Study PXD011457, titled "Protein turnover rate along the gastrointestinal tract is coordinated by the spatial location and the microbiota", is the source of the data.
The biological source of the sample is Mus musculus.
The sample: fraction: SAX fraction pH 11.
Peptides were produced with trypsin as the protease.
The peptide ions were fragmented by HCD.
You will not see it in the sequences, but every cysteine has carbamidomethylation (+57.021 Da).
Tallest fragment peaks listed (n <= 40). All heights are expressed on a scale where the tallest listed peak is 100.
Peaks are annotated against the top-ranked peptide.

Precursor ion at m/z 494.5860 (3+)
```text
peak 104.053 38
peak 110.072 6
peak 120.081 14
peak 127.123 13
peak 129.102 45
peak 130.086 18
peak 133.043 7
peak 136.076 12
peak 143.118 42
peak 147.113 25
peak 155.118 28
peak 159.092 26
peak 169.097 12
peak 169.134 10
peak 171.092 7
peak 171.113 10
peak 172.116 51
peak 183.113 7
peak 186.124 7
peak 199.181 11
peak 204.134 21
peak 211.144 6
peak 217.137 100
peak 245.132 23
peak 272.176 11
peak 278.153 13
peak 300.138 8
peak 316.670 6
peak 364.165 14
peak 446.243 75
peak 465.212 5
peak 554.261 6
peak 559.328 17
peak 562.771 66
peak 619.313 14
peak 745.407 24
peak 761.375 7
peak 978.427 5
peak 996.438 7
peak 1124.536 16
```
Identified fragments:
- y(1) +K, 147.11
- y(2) +G, 204.13
- y(3) +C, 364.17
- y(4) +T, 465.21
- y(9), 1124.54
- y(9)^2, 562.77
- y(10)^2 +I, 619.31
- b(2) +MI, 245.13
- y(1)-H2O, 129.10
- y(1)-NH3, 130.09
- y(2)-H2O, 186.12
- y(9)-NH3^2, 554.26
- a(2), 217.14
- internal IP, 211.14
- internal PVRCFT, 761.38
- M immonium, 104.05
- F immonium, 120.08
- C(cam) immonium, 133.04
Match: MIIPVRCFTCGK
Estimated confidence: 99%
Other contenders: nothing close
Molecular formula: C64H108N18O16S3; Theoretical neutral mass: 1480.7353 Da; Mass error: +0.6 ppm; Bonds covered: 6 of 11; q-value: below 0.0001; Observed mass: 1480.736 Da; Residues the ladder does not order: M1-I2, P4-F8